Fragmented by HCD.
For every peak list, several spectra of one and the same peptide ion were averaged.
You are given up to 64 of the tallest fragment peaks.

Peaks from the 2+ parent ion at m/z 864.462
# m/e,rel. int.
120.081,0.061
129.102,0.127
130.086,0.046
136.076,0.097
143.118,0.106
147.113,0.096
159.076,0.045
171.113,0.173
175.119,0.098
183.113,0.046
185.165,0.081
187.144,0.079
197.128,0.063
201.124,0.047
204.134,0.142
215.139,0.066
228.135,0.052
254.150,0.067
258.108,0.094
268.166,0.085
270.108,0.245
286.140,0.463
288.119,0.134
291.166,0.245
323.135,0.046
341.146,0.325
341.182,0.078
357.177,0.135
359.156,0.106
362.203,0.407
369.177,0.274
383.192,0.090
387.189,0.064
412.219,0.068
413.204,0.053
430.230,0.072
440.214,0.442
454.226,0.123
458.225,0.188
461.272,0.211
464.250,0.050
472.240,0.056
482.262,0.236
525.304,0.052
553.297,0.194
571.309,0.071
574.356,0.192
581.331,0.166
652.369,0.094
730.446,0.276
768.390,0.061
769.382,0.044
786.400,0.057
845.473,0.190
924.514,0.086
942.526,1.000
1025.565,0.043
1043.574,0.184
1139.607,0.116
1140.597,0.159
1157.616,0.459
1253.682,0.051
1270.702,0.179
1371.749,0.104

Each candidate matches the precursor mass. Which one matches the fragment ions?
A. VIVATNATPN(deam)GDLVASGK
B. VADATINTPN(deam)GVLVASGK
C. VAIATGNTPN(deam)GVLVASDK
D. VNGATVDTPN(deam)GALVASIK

Choice B, VADATINTPN(deam)GVLVASGK.

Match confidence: very high, 99%
Ion assignments:
- 942.526: y10
- 286.140: b3
- 1157.616: y12
- 440.214: b5-H2O
- 362.203: y4
- 730.446: y8
- 369.177: int. PN(deam)GV
- 291.166: y3
- 270.108: int. PN(deam)G
- 482.262: int. PN(deam)GVL
- 461.272: y5
- 553.297: b6-H2O
- 574.356: y6
- 845.473: y9
- 458.225: b5
- 1043.574: y11
- 1270.702: y13
- 171.113: b2
- 581.331: int. PN(deam)GVLV
- 1140.597: y12-NH3
- 204.134: y2
- 357.177: b4
- 288.119: int. DAT
- 129.102: y1-H2O
- 1139.607: y12-H2O
- 143.118: a2
- 359.156: int. ADAT
- 1371.749: y14
- 147.113: y1
- 258.108: int. ADA
- 924.514: y10-H2O
- 187.144: int. TI-CO
- 430.230: a5
- 571.309: b6
- 215.139: int. TI
- 197.128: int. TI-H2O
- 768.390: b8-H2O
- 786.400: b8
- 228.135: int. IN
- 1253.682: y13-NH3
- 130.086: y1-NH3
- 159.076: int. AS
- 769.382: b8-H2O M+1
- 1025.565: y11-H2O